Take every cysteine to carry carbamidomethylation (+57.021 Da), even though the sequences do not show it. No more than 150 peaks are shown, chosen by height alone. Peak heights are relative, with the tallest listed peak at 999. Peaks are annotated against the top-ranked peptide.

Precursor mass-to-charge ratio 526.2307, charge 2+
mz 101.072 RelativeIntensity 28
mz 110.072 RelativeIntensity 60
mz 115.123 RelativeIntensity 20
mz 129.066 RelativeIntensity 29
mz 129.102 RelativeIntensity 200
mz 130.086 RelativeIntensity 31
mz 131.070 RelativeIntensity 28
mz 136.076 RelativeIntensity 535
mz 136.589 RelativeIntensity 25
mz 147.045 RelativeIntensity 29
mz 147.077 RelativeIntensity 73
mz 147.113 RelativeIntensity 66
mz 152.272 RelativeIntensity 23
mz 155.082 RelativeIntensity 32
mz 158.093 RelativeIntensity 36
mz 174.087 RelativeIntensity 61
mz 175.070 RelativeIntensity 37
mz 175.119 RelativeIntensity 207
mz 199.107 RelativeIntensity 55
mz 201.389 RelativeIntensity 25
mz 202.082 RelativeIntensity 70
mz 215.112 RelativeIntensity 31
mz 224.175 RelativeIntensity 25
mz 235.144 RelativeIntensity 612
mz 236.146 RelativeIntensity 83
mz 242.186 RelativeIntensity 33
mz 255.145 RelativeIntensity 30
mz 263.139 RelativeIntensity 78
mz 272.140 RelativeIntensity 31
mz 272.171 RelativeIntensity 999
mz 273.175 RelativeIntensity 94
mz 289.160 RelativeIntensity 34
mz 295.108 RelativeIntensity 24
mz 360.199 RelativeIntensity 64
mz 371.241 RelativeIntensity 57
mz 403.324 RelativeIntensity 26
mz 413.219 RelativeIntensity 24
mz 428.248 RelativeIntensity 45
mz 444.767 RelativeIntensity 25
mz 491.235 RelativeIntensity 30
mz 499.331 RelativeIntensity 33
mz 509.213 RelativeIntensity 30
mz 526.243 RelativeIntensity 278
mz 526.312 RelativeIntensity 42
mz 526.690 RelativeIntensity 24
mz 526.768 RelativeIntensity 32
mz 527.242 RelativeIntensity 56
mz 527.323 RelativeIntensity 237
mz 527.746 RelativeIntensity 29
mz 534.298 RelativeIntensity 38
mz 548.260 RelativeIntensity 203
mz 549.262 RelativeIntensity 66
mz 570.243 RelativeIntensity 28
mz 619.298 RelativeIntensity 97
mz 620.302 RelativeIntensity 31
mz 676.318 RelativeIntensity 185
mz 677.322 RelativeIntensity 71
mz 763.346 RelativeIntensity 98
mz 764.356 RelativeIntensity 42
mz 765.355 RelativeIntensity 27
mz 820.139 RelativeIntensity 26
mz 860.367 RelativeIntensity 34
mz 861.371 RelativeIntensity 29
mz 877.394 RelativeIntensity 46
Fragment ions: y(1) +R (175.119) | y(2) +N (289.160) | y(3) +A (360.199) | y(4) +M (491.235) | y(5) +G (548.260) | y(6) +A (619.298) | y(7) +G (676.318) | y(8) +S (763.346) | y(9) +N (877.394) | b(2) +SS (175.070) | y(1)-NH3 (158.093) | y(9)-NH3 (860.367) | a(2) (147.077) | y(5) M+1 (549.262) | y(6) M+1 (620.302) | y(7) M+1 (677.322) | y(8) M+1 (764.356) | y(8) M+2 (765.355) | y(9)-NH3 M+1 (861.371)
Proposed peptides:
#1 SSNSGAGMANR: 0.90
Mods: none | Elemental formula: C38H66N16O17S | Theoretical neutral mass: 1050.4513 Da | Intensity explained: 24% | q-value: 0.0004 | Protein match: Uncharacterized protein (CHLRE_12g497000v5, A0A2K3D3I5) | Taxon: Chlamydomonas reinhardtii | Order not shown by the fragments: none

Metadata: The biological source of the sample is Chlamydomonas reinhardtii. The peptides come from proteins digested with trypsin. Instrument: Q Exactive HF, HCD.